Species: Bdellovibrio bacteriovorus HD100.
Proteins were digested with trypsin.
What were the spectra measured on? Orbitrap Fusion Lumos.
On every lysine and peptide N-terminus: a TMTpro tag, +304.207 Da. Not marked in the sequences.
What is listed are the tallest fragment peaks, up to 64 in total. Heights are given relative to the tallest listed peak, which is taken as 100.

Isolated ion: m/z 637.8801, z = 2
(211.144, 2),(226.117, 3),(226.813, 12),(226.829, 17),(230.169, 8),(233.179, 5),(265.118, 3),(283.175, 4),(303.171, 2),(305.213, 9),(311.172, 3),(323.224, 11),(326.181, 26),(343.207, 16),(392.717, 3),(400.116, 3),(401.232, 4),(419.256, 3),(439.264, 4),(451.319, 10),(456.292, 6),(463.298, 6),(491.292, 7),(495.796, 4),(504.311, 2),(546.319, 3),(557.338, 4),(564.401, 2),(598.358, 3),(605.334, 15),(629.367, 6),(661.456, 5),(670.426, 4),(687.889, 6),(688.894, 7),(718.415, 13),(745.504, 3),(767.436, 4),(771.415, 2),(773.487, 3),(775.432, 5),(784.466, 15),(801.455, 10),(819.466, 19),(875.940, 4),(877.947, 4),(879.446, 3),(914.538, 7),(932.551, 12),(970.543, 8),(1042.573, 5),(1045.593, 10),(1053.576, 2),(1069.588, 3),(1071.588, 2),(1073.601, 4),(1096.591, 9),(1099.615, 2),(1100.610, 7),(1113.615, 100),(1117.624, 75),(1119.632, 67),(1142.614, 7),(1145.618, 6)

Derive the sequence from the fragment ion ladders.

Precursor record: m/z 637.8801 | charge 2+ | neutral mass 1273.746 Da.

y ions, from the C-terminus, starting at water plus a proton (19.018):
y ion 343.207: +324.189 = a gap of unknown composition
y ion 456.292: +113.085 = L/I
y ion 557.338: +101.046 = T
y ion 670.426: +113.088 = L/I
y ion 784.466: +114.040 = N
End of the y ladder to MH+: 490.29 = W with the terminal +304.21

Series: b; read from: N-terminus; start: a proton (1.007):
b1 491.292: +490.285 = W with the terminal +304.21
b2 605.334: +114.042 = N
b3 718.415: +113.081 = L/I
b4 819.466: +101.051 = T
b5 932.551: +113.085 = L/I
Beyond the last b ion, up to the whole peptide (MH+, less water): 324.19 = a gap of unknown composition

These singly charged ions give only part of the sequence: WNLTL[gap 324.189]. I and L are not distinguished.

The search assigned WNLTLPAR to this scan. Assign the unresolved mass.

PAR accounts for the 324.189 gap (calc. 324.191).
The whole peptide comes to 1273.747 Da, against 1273.746 measured.

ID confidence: very high
Fragment annotation:
| m/z | ion |
|---|---|
| 326.18 | y3-NH3 |
| 819.47 | b4 |
| 343.21 | y3 |
| 605.33 | b2 |
| 784.47 | y7 |
| 718.42 | b3 |
| 932.55 | b5 |
| 801.46 | b4-H2O |
| 305.21 | tag ion |
| 914.54 | b5-H2O |
| 491.29 | b1 |
| 629.37 | precursor-NH3²⁺ |
| 463.30 | a1 |
| 456.29 | y4 |
| 557.34 | y5 |
| 670.43 | y6 |
| 767.44 | y7-NH3 |
| 439.26 | y4-NH3 |